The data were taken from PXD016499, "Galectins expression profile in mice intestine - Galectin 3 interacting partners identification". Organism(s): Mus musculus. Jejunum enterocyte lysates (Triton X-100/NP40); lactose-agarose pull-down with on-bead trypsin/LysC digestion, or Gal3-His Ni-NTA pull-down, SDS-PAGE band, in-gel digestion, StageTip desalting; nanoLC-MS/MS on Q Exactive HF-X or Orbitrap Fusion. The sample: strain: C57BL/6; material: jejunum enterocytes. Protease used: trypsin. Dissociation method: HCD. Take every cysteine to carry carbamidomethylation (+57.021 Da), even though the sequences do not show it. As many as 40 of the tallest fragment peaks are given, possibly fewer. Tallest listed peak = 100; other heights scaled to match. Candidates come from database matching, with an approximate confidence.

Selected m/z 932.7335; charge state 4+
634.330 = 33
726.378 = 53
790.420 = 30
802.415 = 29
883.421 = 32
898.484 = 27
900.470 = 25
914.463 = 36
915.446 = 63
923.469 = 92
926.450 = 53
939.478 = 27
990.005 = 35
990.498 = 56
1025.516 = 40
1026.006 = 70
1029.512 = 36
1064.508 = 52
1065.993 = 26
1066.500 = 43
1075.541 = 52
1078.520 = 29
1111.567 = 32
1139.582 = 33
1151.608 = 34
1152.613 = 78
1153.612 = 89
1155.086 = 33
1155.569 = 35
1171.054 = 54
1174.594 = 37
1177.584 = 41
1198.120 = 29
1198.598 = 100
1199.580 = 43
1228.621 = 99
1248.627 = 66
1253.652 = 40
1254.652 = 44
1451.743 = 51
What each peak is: none
Candidate sequences: no peptide assigned
Precursor neutral mass: 3726.905 Da